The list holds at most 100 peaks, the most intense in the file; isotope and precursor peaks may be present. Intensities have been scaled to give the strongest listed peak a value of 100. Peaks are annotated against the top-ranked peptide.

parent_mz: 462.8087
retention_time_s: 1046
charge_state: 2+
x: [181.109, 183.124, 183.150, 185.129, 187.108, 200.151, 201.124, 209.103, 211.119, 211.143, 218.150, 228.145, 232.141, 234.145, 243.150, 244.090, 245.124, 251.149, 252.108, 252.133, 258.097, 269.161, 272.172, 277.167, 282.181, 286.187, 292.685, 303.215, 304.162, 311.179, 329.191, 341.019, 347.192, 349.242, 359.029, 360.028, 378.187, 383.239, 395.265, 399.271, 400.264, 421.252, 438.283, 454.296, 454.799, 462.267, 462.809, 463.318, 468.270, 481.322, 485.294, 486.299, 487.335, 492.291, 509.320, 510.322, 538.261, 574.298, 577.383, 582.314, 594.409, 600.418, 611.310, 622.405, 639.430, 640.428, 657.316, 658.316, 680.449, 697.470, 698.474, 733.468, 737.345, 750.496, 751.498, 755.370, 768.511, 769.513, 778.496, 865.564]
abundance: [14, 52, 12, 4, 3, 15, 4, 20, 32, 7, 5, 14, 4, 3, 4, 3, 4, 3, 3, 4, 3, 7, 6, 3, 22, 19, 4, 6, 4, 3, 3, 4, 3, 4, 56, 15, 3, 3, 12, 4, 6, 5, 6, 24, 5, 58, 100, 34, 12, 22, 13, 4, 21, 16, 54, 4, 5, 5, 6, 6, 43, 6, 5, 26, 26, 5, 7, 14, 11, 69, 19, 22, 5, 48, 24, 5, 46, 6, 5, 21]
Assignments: precursor 2+ (462.809); y_6 (697.470); b_5 (509.320); b_7 (750.496); y_7 (768.511); a_6 (594.409); b_2-NH3 (211.119); b_6 (622.405); precursor-NH3 2+ (454.296); b_7 isotope (751.498); a_5 (481.322); internal APL (282.181); b_7-NH3 (733.468); y_4 (487.335); y_6 isotope (698.474); y_2-NH3 (286.187); b_5-NH3 (492.291); a_2 (200.151); b_2 (228.145); internal PL-CO (183.150); internal PLAI (395.265); y_6-NH3 (680.449); internal PL (211.143); y_7 isotope (769.513); y_2 (303.215); y_5 (600.418); b_4 (438.283); precursor-NH3 2+ isotope (454.799); b_4-NH3 (421.252); b_5 isotope (510.322); y_6 2+ (349.242); y_3-NH3 (399.271); internal LA (185.129)
Likeliest peptide: RAPLAIKR (prob. 99%)
Cleavages seen: 7 of 7; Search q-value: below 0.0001; Source protein: Putative 60S ribosomal subunit protein L31 (LMXM_34_3280, E9B6K7); Protein positions: 104-111; Precursor neutral mass: 923.603 Da; Residues the ladder does not order: none

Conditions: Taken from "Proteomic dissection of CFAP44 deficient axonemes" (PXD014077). In terms of species, the sample is from Leishmania mexicana MHOM/GT/2001/U1103. Recorded for this sample: strain: MHOM/GT/2001/U1103 Cas9 T7; material: flagellar skeletons (axonemes) of promastigotes; genotype: parental (Cas9 T7); extract: detergent- and salt-insoluble flagellar skeleton fraction. The protease used was trypsin. Tandem mass spectra were obtained on Q Exactive by means of HCD fragmentation.